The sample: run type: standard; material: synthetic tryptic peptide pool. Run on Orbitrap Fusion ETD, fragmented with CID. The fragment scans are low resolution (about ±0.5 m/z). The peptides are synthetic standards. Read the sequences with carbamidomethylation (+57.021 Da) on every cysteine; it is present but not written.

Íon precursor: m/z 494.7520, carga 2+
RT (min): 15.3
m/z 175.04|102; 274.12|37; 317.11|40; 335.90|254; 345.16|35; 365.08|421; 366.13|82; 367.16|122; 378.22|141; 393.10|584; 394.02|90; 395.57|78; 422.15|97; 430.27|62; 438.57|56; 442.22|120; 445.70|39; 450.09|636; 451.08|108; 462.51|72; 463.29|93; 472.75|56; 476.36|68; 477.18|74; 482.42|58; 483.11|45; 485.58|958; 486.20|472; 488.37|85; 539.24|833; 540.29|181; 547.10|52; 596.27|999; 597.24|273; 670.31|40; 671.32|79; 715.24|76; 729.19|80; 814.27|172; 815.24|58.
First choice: (-17.03)-QSGHGPPAVR, 0.99
Modified residues: cyclisation to pyroglutamate on the N-terminus | Chemical formula: C42H65N15O13 | Theoretical neutral mass: 987.4886 Da | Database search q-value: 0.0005 | Precursor neutral mass: 987.489 Da | Order not fixed by the main ion series: Q1-S2
Ions assigned: 175.04 [y1]; 274.12 [y2]; 345.16 [y3]; 365.08 [a4]; 367.16 [y7^2+]; 393.10 [b4]; 394.02 [b4 M+1]; 395.57 [y8^2+]; 422.15 [a5]; 442.22 [y4]; 450.09 [b5]; 451.08 [b5 M+1]; 485.58 [prec-18^2+]; 539.24 [y5]; 540.29 [y5 M+1]; 547.10 [b6]; 596.27 [y6]; 597.24 [y6 M+1]; 715.24 [b8]; 814.27 [b9]; 815.24 [b9 M+1]